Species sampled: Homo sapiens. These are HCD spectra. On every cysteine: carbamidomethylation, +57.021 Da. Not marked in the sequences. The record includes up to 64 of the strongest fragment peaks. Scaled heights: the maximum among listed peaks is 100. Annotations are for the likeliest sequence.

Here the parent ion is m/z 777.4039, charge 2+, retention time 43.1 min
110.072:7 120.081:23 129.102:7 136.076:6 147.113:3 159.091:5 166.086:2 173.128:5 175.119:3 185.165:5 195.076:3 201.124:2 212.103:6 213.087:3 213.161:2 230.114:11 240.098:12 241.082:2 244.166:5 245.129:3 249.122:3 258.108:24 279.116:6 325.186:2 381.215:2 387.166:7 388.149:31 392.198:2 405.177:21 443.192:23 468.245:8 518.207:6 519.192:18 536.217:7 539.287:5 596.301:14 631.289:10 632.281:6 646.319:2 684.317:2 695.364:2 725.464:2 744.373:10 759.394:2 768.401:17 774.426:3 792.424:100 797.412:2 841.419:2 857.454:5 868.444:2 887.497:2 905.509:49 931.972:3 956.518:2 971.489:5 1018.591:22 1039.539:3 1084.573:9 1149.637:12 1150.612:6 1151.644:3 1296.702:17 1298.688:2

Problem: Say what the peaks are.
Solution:
m/z 120.081: F immonium
m/z 129.102: y1-H2O
m/z 147.113: y1
m/z 230.114: a2
m/z 240.098: b2-H2O
m/z 241.082: b2-NH3
m/z 258.108: b2
m/z 279.116: int(FM)
m/z 325.186: int(PVGA)
m/z 381.215: y3
m/z 387.166: b3-H2O
m/z 388.149: b3-NH3
m/z 392.198: int(FMI)
m/z 405.177: b3
m/z 468.245: y4
m/z 518.207: b4-H2O
m/z 519.192: b4-NH3
m/z 536.217: b4
m/z 539.287: y5
m/z 596.301: y6
m/z 631.289: b5-H2O
m/z 632.281: b5-NH3
m/z 744.373: b6-H2O
m/z 768.401: prec-H2O++
m/z 792.424: y8
m/z 841.419: b7-H2O
m/z 887.497: y9-H2O
m/z 905.509: y9
m/z 1018.591: y10
m/z 1149.637: y11
m/z 1296.702: y12

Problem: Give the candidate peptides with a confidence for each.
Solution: QEFMILPVGASSFK
Posterior probability: 0.99
Competing matches: -

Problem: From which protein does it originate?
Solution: Beta-enolase (ENO3, P13929), residues 166 to 179.

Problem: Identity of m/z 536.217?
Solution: The signal at m/z 536.217 corresponds to b4, namely the first 4 residues (QEFM), charge 1+.

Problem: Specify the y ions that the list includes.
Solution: y1, y3, y4, y5, y6, y8, y9, y10, y11 and y12.

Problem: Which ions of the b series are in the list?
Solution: b2, b3 and b4.